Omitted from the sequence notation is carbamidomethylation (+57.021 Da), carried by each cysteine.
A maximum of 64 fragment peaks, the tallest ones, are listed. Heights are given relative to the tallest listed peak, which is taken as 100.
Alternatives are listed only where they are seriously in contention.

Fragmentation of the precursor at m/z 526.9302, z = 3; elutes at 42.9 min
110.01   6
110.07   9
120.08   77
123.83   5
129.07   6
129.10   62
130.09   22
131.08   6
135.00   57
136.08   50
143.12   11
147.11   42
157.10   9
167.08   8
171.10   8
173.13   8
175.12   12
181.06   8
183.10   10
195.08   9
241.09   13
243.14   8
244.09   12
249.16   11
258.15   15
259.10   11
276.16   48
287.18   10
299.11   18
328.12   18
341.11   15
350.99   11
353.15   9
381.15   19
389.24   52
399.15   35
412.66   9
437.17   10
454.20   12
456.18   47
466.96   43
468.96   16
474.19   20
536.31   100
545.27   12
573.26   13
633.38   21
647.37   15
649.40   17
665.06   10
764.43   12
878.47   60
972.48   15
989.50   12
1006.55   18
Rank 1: EESAGVQDNLFLEK
Chance of being right: 99%
PTMs: none
Calculated monoisotopic mass: 1577.7573 Da
Mass error: +7.2 ppm
From protein: Nuclear factor NF-kappa-B p105 subunit (NFKB1, P19838)
Protein positions: 491-504
Precursor neutral mass: 1577.769 Da
Fragment matches: 536.31 y4+; 120.08 F immonium; 129.10 y1-H2O+; 878.47 y7+; 389.24 y3+; 276.16 y2+; 456.18 b5-H2O+; 147.11 y1+; 399.15 b4-H2O+; 130.09 y1-NH3+; 474.19 b5+; 328.12 b3-H2O+; 649.40 y5+; 258.15 y2-H2O+; 573.26 b6+; 241.09 b2-H2O+; 989.50 y8-NH3+; 244.09 QD internal; 259.10 b2+; 157.10 GV internal; 243.14 LE internal; 129.07 AG internal

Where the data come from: In terms of species, the sample is from Homo sapiens. Digestion of the proteins employed trypsin. Precursor fragmentation: HCD.